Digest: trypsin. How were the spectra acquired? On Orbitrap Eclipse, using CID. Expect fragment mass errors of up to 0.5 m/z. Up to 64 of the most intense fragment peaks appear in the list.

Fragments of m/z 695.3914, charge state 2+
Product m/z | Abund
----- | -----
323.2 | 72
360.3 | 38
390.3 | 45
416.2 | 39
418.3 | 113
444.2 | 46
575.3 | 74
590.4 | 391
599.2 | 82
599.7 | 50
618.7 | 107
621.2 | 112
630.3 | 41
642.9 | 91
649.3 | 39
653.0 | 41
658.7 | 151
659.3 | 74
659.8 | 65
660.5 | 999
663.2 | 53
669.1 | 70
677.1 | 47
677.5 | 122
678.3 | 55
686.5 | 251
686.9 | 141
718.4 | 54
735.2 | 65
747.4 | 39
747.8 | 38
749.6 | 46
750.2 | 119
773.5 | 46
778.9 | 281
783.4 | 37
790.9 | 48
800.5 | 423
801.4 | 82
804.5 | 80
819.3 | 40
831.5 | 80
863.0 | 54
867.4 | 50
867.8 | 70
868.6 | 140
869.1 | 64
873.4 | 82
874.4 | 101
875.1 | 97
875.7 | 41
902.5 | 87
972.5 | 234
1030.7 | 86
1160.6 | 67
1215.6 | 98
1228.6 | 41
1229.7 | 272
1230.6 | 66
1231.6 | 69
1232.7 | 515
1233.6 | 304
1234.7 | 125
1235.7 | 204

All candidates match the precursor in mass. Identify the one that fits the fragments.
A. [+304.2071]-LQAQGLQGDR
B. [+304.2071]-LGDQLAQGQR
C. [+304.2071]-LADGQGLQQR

The peptide is [+304.2071]-LGDQLAQGQR (B). Matched ions (b and y): 5 for A, 10 for B and 3 for C.

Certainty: confident
Ion assignments:
360.3  y3
390.3  a1
418.3  b1
590.4  b3
686.5  precursor-H2O++
718.4  b4
783.4  y7-NH3
800.5  y7
801.4  y7 M+1
831.5  b5
902.5  b6
972.5  y9
1030.7  b7
1215.6  b9